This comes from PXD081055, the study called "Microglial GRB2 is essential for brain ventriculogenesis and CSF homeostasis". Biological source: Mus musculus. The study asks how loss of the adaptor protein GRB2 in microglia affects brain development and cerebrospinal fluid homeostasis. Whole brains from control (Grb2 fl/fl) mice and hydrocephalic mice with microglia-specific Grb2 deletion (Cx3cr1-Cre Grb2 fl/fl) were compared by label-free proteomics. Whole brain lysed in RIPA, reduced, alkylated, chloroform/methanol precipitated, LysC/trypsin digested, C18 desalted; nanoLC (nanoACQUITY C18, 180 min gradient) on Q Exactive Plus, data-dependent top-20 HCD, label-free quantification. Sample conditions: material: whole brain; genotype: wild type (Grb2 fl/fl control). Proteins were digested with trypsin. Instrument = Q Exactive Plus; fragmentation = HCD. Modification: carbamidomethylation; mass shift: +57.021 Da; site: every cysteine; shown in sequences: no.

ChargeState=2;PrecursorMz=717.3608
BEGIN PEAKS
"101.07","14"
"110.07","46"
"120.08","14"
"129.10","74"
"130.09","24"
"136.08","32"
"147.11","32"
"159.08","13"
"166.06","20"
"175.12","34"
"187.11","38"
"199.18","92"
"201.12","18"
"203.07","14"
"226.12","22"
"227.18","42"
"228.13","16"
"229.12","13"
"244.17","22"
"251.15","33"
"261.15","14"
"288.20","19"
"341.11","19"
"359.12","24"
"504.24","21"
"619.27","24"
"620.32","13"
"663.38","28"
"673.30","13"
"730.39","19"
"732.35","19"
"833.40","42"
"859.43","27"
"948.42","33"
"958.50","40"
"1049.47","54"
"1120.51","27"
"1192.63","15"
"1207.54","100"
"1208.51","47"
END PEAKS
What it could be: {"LLSATDTLDEAER": "very high, 99%"}
Bond coverage: 9 of 12
From protein: Acetylcholinesterase (Ache, P21836)
Position in protein: 570-582
Species: Mus musculus
Measured neutral mass: 1432.707 Da
Order taken from the database: E10-E12
Ions assigned: 1207.54 y11, 199.18 a2, 1049.47 y9, 227.18 b2, 833.40 y7, 175.12 y1, 948.42 y8, 1120.51 y10, 619.27 y5, 504.24 y4, 732.35 y6, 201.12 LS internal, 159.08 SA internal, 229.12 LD internal